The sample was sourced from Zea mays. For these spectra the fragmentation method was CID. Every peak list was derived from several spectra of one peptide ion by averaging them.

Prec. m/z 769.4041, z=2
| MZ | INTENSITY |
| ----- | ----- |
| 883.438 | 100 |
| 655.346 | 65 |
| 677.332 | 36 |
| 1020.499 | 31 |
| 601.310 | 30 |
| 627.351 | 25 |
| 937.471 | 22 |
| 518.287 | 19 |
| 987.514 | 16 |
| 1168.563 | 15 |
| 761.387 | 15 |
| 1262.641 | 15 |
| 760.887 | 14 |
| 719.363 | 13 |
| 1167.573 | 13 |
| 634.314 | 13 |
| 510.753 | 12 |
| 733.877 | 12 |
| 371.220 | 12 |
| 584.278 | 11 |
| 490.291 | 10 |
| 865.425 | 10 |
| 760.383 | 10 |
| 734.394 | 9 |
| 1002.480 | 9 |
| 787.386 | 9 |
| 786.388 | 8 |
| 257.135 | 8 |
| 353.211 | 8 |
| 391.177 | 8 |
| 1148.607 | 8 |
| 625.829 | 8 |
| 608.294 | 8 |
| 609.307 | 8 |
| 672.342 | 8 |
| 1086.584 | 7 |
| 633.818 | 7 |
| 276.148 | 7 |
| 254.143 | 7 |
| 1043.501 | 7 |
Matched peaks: 276.15 y2 +EK | 391.18 y3 +D | 601.31 y5 +PL | 672.34 y6 +A | 786.39 y7 +N | 883.44 y8 +P | 1020.50 y9 +H | 510.75 y9++ | 1167.57 y10 +F | 584.28 y10++ | 633.82 y11++ +V | 677.33 y12++ +S | 733.88 y13++ +L | 371.22 b4 | 518.29 b5 +F | 655.35 b6 +H | 937.47 b9 +PNA | 1262.64 b12 +PLD | 865.43 y8-H2O | 1002.48 y9-H2O | 254.14 b3-H2O | 353.21 b4-H2O | 734.39 b7-H2O | 490.29 a5 | 627.35 a6 | 760.38 precursor-H2O++ | 760.89 precursor-NH3++ | 608.29 internal-PNAPLD | 761.39 precursor-NH3++ isotope | 1168.56 y10 isotope
Best hit: ALSVFHPNAPLDEK
How sure: 99%
Modified residues: none
Share of listed intensity explained: 85%
Bond coverage: 11 of 13
Residues the ladder does not order: P10-L11, E13-K14